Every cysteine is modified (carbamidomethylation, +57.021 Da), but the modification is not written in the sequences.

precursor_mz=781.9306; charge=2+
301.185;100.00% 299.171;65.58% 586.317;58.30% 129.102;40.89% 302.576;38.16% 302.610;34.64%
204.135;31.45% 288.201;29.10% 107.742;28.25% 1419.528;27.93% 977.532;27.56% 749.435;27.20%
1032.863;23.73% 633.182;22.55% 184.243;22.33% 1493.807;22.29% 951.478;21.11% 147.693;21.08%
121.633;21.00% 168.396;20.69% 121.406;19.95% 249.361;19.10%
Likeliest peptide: LGQISLHIDPSTPGK - 0.90
PTMs: none
Calculated monoisotopic mass: 1561.8464 Da
Explained intensity: 51%
Bonds covered: 6 of 14
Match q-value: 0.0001
Protein match: fumarate reductase (NADH) (ASPBRDRAFT_43079, A0A1L9UJ02)
Taxon: Aspergillus brasiliensis
Measured neutral mass: 1561.847 Da
Matched peaks:
* 129.102 = y1-H2O
* 204.135 = y2
* 299.171 = b3
* 301.185 = y3
* 586.317 = y6
* 749.435 = b7
* 951.478 = y9
* 977.532 = b9

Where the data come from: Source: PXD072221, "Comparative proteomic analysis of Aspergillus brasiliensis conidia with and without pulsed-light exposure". This one is from Aspergillus brasiliensis CBS 101740. Sample conditions: strain: CBS 101740; material: conidia; treatment: untreated control; dose: 0 J/cm2. Proteolysis: trypsin. Tandem mass spectra were obtained on Q Exactive HF.